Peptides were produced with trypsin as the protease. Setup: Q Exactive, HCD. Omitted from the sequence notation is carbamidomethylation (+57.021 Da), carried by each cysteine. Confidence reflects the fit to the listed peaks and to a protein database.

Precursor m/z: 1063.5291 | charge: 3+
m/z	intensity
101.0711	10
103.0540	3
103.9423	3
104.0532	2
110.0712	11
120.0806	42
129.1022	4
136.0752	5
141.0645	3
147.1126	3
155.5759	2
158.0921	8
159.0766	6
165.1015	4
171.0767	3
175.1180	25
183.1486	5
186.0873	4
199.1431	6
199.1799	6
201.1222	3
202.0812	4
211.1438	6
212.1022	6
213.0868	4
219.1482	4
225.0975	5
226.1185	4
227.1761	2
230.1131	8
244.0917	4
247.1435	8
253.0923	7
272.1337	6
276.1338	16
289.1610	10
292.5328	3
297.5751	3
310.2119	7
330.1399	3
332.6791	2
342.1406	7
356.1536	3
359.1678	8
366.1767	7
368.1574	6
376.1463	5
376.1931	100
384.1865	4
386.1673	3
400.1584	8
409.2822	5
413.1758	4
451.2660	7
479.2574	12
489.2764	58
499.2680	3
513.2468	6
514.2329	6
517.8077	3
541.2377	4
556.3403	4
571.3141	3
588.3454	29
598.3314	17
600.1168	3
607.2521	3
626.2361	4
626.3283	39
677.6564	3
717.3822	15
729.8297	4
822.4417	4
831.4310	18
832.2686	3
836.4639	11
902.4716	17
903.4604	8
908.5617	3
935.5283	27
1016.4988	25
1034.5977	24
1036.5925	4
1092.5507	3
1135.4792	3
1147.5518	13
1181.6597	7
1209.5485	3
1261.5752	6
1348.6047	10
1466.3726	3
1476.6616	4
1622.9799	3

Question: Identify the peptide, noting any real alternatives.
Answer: LIDHFPLVVFQTGSGTQSNMNANEVISNR
P(correct): 0.99
Alternative assignments: none in contention

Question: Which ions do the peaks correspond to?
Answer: 376.19 = y3; 489.28 = y4; 120.08 = imm F; 626.33 = b5; 588.35 = y5; 935.53 = b8; 1016.50 = y9; 175.12 = y1; 1034.60 = b9; 831.43 = y7; 598.33 = a5; 902.47 = y8; 276.13 = FQ internal; 717.38 = y6; 1147.55 = y10; 479.26 = b4; 110.07 = imm H; 836.46 = b7; 289.16 = y2; 1348.60 = y12; 101.07 = imm Q; 359.17 = y3-NH3; 230.11 = QT internal; 400.16 = DHF internal; 158.09 = y1-NH3; 247.14 = VF internal; 1181.66 = b10; 253.09 = DH internal; 310.21 = PLV internal; 366.18 = IDH internal; 451.27 = a4; 1261.58 = y11; 513.25 = IDHF internal; 212.10 = QT-H2O internal; 211.14 = PL internal; 199.14 = VV internal; 159.08 = TG internal; 272.13 = y2-NH3; 199.18 = a2; 409.28 = PLVV internal; 225.10 = DH-CO internal; 183.15 = PL-CO internal; 244.09 = NE internal; 1476.66 = y13; 202.08 = SN internal; 219.15 = VF-CO internal; 729.83 = y13-H2O++; 186.09 = NA internal; 517.81 = b9++; 330.14 = QSN internal; 141.06 = TG-H2O internal; 201.12 = IS internal; 571.31 = y5-NH3; 227.18 = b2; 104.05 = imm M